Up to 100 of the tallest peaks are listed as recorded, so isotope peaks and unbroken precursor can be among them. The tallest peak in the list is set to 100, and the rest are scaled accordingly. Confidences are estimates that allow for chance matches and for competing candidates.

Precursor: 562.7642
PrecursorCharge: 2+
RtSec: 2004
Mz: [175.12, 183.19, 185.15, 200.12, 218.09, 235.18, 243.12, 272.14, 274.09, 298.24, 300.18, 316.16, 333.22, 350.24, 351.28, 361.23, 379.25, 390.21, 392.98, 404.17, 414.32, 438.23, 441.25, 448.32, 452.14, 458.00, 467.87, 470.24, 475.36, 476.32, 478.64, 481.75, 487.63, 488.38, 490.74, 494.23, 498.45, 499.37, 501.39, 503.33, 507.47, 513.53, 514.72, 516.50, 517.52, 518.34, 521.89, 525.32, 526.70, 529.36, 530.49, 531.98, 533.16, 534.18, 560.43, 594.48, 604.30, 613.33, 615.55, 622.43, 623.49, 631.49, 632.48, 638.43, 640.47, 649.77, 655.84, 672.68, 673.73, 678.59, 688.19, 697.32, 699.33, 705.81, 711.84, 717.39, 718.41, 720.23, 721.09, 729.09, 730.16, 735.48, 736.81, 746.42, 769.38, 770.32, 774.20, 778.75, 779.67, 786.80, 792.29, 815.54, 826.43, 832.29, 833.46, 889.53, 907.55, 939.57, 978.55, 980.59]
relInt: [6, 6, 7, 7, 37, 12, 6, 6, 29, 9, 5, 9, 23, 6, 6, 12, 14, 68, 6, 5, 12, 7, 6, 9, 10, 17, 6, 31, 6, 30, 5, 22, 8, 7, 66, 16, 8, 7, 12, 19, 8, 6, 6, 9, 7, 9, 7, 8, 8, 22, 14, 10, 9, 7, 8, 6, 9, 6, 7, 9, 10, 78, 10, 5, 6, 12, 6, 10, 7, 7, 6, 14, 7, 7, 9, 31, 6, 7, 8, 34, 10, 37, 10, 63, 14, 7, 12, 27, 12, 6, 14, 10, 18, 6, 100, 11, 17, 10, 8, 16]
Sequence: GSFSDAGLGDAK
Conf.: 0.99
Mass error: -0.6 ppm
Explained intensity: 51%
Bonds covered: 10 of 11
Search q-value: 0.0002
What each peak is: 833.46 y9, 631.49 y7, 390.21 y4, 490.74 y10^2, 746.42 y8, 218.09 y2, 735.48 b8, 717.39 b8-18, 476.32 b5-18, 274.09 b3-18, 333.22 y3, 503.33 y5, 907.55 b10, 494.23 b5, 980.59 y10, 792.29 b9, 379.25 b4, 361.23 b4-18, 632.48 y7 isotope, 622.43 b7, 604.30 b7-18, 316.16 y3-17 or y7^2, 978.55 b11, 560.43 y6, 351.28 a4, 613.33 y7-18, 718.41 b8-18 isotope

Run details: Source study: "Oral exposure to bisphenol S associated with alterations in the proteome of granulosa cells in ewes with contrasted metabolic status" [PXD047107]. Taxonomy: Ovis aries. Enzyme: trypsin. The experiment used LTQ Orbitrap Velos as its mass spectrometer. Fragment m/z values are accurate only to about 0.5.